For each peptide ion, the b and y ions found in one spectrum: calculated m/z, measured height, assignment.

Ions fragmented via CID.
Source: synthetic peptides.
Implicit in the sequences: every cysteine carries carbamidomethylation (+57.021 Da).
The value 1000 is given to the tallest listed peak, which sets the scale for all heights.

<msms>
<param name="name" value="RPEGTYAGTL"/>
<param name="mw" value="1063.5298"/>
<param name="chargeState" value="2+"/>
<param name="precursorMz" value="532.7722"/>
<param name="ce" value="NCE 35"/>
<ms2>
  <Peak mass="233.150" ab="24" label="y2+"/>
  <Peak mass="254.161" ab="18" label="b2+"/>
  <Peak mass="290.171" ab="20" label="y3+"/>
  <Peak mass="352.672" ab="1" label="b6++"/>
  <Peak mass="361.208" ab="10" label="y4+"/>
  <Peak mass="383.204" ab="6" label="b3+"/>
  <Peak mass="388.190" ab="10" label="b7++"/>
  <Peak mass="416.701" ab="22" label="b8++"/>
  <Peak mass="440.225" ab="2" label="b4+"/>
  <Peak mass="467.225" ab="423" label="b9++"/>
  <Peak mass="524.271" ab="1000" label="y5+"/>
  <Peak mass="541.273" ab="14" label="b5+"/>
  <Peak mass="625.319" ab="2" label="y6+"/>
  <Peak mass="682.341" ab="3" label="y7+"/>
  <Peak mass="704.336" ab="67" label="b6+"/>
  <Peak mass="775.373" ab="107" label="b7+"/>
  <Peak mass="811.383" ab="11" label="y8+"/>
  <Peak mass="832.395" ab="87" label="b8+"/>
  <Peak mass="908.436" ab="1" label="y9+"/>
  <Peak mass="933.442" ab="93" label="b9+"/>
</ms2>
</msms>

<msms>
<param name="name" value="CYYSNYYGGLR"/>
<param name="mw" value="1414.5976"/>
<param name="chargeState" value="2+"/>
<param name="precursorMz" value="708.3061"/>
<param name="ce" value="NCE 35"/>
<ms2>
  <Peak mass="288.203" ab="17" label="y2+"/>
  <Peak mass="324.101" ab="234" label="b2+"/>
  <Peak mass="345.224" ab="56" label="y3+"/>
  <Peak mass="402.246" ab="288" label="y4+"/>
  <Peak mass="465.227" ab="3" label="y8++"/>
  <Peak mass="487.165" ab="386" label="b3+"/>
  <Peak mass="546.759" ab="32" label="y9++"/>
  <Peak mass="565.309" ab="522" label="y5+"/>
  <Peak mass="574.197" ab="68" label="b4+"/>
  <Peak mass="628.291" ab="14" label="y10++"/>
  <Peak mass="688.240" ab="54" label="b5+"/>
  <Peak mass="728.373" ab="261" label="y6+"/>
  <Peak mass="842.416" ab="288" label="y7+"/>
  <Peak mass="851.303" ab="123" label="b6+"/>
  <Peak mass="929.448" ab="775" label="y8+"/>
  <Peak mass="1014.366" ab="70" label="b7+"/>
  <Peak mass="1071.388" ab="14" label="b8+"/>
  <Peak mass="1092.511" ab="1000" label="y9+"/>
  <Peak mass="1128.409" ab="14" label="b9+"/>
  <Peak mass="1241.493" ab="54" label="b10+"/>
  <Peak mass="1255.574" ab="20" label="y10+"/>
</ms2>
</msms>

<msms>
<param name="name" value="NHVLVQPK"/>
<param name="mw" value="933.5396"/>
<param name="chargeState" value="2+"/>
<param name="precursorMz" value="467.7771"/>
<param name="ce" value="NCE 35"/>
<ms2>
  <Peak mass="147.113" ab="46" label="y1+"/>
  <Peak mass="236.150" ab="34" label="y4++"/>
  <Peak mass="244.166" ab="604" label="y2+"/>
  <Peak mass="252.109" ab="796" label="b2+"/>
  <Peak mass="282.169" ab="6" label="b5++"/>
  <Peak mass="342.226" ab="12" label="y6++"/>
  <Peak mass="346.198" ab="22" label="b6++"/>
  <Peak mass="351.178" ab="692" label="b3+"/>
  <Peak mass="372.224" ab="112" label="y3+"/>
  <Peak mass="394.724" ab="18" label="b7++"/>
  <Peak mass="410.756" ab="209" label="y7++"/>
  <Peak mass="464.262" ab="2" label="b4+"/>
  <Peak mass="471.293" ab="11" label="y4+"/>
  <Peak mass="563.330" ab="255" label="b5+"/>
  <Peak mass="584.377" ab="898" label="y5+"/>
  <Peak mass="683.445" ab="1000" label="y6+"/>
  <Peak mass="691.389" ab="604" label="b6+"/>
  <Peak mass="788.441" ab="127" label="b7+"/>
  <Peak mass="820.504" ab="11" label="y7+"/>
</ms2>
</msms>

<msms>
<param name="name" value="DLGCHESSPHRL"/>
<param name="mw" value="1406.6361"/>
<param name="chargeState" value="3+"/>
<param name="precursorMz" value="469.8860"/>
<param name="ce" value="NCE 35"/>
<ms2>
  <Peak mass="132.102" ab="1" label="y1+"/>
  <Peak mass="213.135" ab="13" label="y3++"/>
  <Peak mass="229.118" ab="86" label="b2+"/>
  <Peak mass="261.661" ab="114" label="y4++"/>
  <Peak mass="286.140" ab="12" label="b3+"/>
  <Peak mass="288.203" ab="23" label="y2+"/>
  <Peak mass="292.118" ab="2" label="b5++"/>
  <Peak mass="305.177" ab="18" label="y5++"/>
  <Peak mass="348.693" ab="60" label="y6++"/>
  <Peak mass="356.640" ab="8" label="b6++"/>
  <Peak mass="400.156" ab="9" label="b7++"/>
  <Peak mass="413.214" ab="35" label="y7++"/>
  <Peak mass="425.262" ab="89" label="y3+"/>
  <Peak mass="443.672" ab="51" label="b8++"/>
  <Peak mass="446.170" ab="25" label="b4+"/>
  <Peak mass="481.744" ab="141" label="y8++"/>
  <Peak mass="492.198" ab="4" label="b9++"/>
  <Peak mass="522.315" ab="171" label="y4+"/>
  <Peak mass="560.727" ab="2" label="b10++"/>
  <Peak mass="561.759" ab="101" label="y9++"/>
  <Peak mass="583.229" ab="22" label="b5+"/>
  <Peak mass="590.270" ab="1000" label="y10++"/>
  <Peak mass="609.347" ab="26" label="y5+"/>
  <Peak mass="638.778" ab="31" label="b11++"/>
  <Peak mass="646.812" ab="30" label="y11++"/>
  <Peak mass="696.379" ab="34" label="y6+"/>
  <Peak mass="712.272" ab="37" label="b6+"/>
  <Peak mass="799.304" ab="8" label="b7+"/>
  <Peak mass="825.421" ab="17" label="y7+"/>
  <Peak mass="886.336" ab="27" label="b8+"/>
  <Peak mass="962.480" ab="4" label="y8+"/>
  <Peak mass="983.389" ab="1" label="b9+"/>
</ms2>
</msms>

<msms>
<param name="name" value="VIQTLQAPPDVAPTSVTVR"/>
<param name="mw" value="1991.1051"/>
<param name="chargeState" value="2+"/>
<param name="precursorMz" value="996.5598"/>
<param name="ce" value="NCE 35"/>
<ms2>
  <Peak mass="341.218" ab="5" label="b3+"/>
  <Peak mass="375.235" ab="15" label="y3+"/>
  <Peak mass="442.266" ab="15" label="b4+"/>
  <Peak mass="465.274" ab="1" label="y9++"/>
  <Peak mass="474.303" ab="2" label="y4+"/>
  <Peak mass="555.350" ab="39" label="b5+"/>
  <Peak mass="561.336" ab="7" label="y5+"/>
  <Peak mass="571.314" ab="2" label="y11++"/>
  <Peak mass="619.841" ab="13" label="y12++"/>
  <Peak mass="655.359" ab="8" label="y13++"/>
  <Peak mass="662.383" ab="2" label="y6+"/>
  <Peak mass="683.409" ab="37" label="b6+"/>
  <Peak mass="719.388" ab="36" label="y14++"/>
  <Peak mass="754.446" ab="334" label="b7+"/>
  <Peak mass="759.436" ab="133" label="y7+"/>
  <Peak mass="775.930" ab="4" label="y15++"/>
  <Peak mass="826.454" ab="6" label="y16++"/>
  <Peak mass="830.473" ab="115" label="y8+"/>
  <Peak mass="851.499" ab="12" label="b8+"/>
  <Peak mass="890.484" ab="29" label="y17++"/>
  <Peak mass="929.541" ab="19" label="y9+"/>
  <Peak mass="947.026" ab="2" label="y18++"/>
  <Peak mass="948.551" ab="3" label="b9+"/>
  <Peak mass="1044.568" ab="13" label="y10+"/>
  <Peak mass="1063.578" ab="3" label="b10+"/>
  <Peak mass="1141.621" ab="25" label="y11+"/>
  <Peak mass="1162.647" ab="62" label="b11+"/>
  <Peak mass="1233.684" ab="68" label="b12+"/>
  <Peak mass="1238.674" ab="1000" label="y12+"/>
  <Peak mass="1309.711" ab="165" label="y13+"/>
  <Peak mass="1330.737" ab="1" label="b13+"/>
  <Peak mass="1431.784" ab="5" label="b14+"/>
  <Peak mass="1437.770" ab="74" label="y14+"/>
  <Peak mass="1518.816" ab="3" label="b15+"/>
  <Peak mass="1550.854" ab="9" label="y15+"/>
  <Peak mass="1617.885" ab="16" label="b16+"/>
  <Peak mass="1651.901" ab="4" label="y16+"/>
  <Peak mass="1718.932" ab="2" label="b17+"/>
  <Peak mass="1818.001" ab="10" label="b18+"/>
</ms2>
</msms>

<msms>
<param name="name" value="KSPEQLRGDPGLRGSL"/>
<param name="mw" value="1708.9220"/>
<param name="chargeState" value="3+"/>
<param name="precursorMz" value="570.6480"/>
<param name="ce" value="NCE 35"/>
<ms2>
  <Peak mass="216.134" ab="31" label="b2+"/>
  <Peak mass="219.134" ab="1" label="y2+"/>
  <Peak mass="276.155" ab="1" label="y3+"/>
  <Peak mass="313.187" ab="3" label="b3+"/>
  <Peak mass="342.190" ab="1" label="b6++"/>
  <Peak mass="350.211" ab="31" label="y7++"/>
  <Peak mass="407.725" ab="2" label="y8++"/>
  <Peak mass="420.240" ab="7" label="b7++"/>
  <Peak mass="432.257" ab="5" label="y4+"/>
  <Peak mass="436.235" ab="1" label="y9++"/>
  <Peak mass="442.230" ab="40" label="b4+"/>
  <Peak mass="448.751" ab="4" label="b8++"/>
  <Peak mass="506.265" ab="445" label="b9++"/>
  <Peak mass="514.286" ab="11" label="y10++"/>
  <Peak mass="545.341" ab="1" label="y5+"/>
  <Peak mass="570.828" ab="2" label="y11++"/>
  <Peak mass="583.302" ab="1" label="b11++"/>
  <Peak mass="602.362" ab="6" label="y6+"/>
  <Peak mass="634.857" ab="92" label="y12++"/>
  <Peak mass="639.844" ab="5" label="b12++"/>
  <Peak mass="683.372" ab="4" label="b6+"/>
  <Peak mass="699.378" ab="1000" label="y13++"/>
  <Peak mass="699.415" ab="1000" label="y7+"/>
  <Peak mass="717.894" ab="4" label="b13++"/>
  <Peak mass="746.405" ab="1" label="b14++"/>
  <Peak mass="747.905" ab="809" label="y14++"/>
  <Peak mass="791.421" ab="504" label="y15++"/>
  <Peak mass="814.442" ab="2" label="y8+"/>
  <Peak mass="871.463" ab="9" label="y9+"/>
  <Peak mass="896.495" ab="1" label="b8+"/>
  <Peak mass="1011.522" ab="8" label="b9+"/>
  <Peak mass="1140.648" ab="1" label="y11+"/>
</ms2>
</msms>

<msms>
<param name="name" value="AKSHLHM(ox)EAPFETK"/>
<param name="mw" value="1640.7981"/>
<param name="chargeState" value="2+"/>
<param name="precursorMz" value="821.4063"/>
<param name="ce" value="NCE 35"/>
<ms2>
  <Peak mass="248.160" ab="128" label="y2+"/>
  <Peak mass="287.171" ab="8" label="b3+"/>
  <Peak mass="377.203" ab="65" label="y3+"/>
  <Peak mass="411.206" ab="6" label="y7++"/>
  <Peak mass="411.208" ab="6" label="b7++"/>
  <Peak mass="424.230" ab="78" label="b4+"/>
  <Peak mass="484.723" ab="2" label="y8++"/>
  <Peak mass="511.248" ab="14" label="b9++"/>
  <Peak mass="524.271" ab="42" label="y4+"/>
  <Peak mass="537.314" ab="274" label="b5+"/>
  <Peak mass="553.253" ab="12" label="y9++"/>
  <Peak mass="559.774" ab="15" label="b10++"/>
  <Peak mass="609.795" ab="33" label="y10++"/>
  <Peak mass="621.324" ab="1000" label="y5+"/>
  <Peak mass="633.308" ab="68" label="b11++"/>
  <Peak mass="674.373" ab="398" label="b6+"/>
  <Peak mass="678.324" ab="234" label="y11++"/>
  <Peak mass="692.361" ab="533" label="y6+"/>
  <Peak mass="697.830" ab="449" label="b12++"/>
  <Peak mass="721.840" ab="803" label="y12++"/>
  <Peak mass="748.354" ab="400" label="b13++"/>
  <Peak mass="821.404" ab="2" label="y7+"/>
  <Peak mass="821.409" ab="2" label="b7+"/>
  <Peak mass="950.451" ab="313" label="b8+"/>
  <Peak mass="968.439" ab="276" label="y8+"/>
  <Peak mass="1021.488" ab="767" label="b9+"/>
  <Peak mass="1105.498" ab="573" label="y9+"/>
  <Peak mass="1118.541" ab="35" label="b10+"/>
  <Peak mass="1218.582" ab="154" label="y10+"/>
  <Peak mass="1265.609" ab="149" label="b11+"/>
  <Peak mass="1355.641" ab="72" label="y11+"/>
  <Peak mass="1394.652" ab="381" label="b12+"/>
  <Peak mass="1442.673" ab="36" label="y12+"/>
  <Peak mass="1495.700" ab="15" label="b13+"/>
</ms2>
</msms>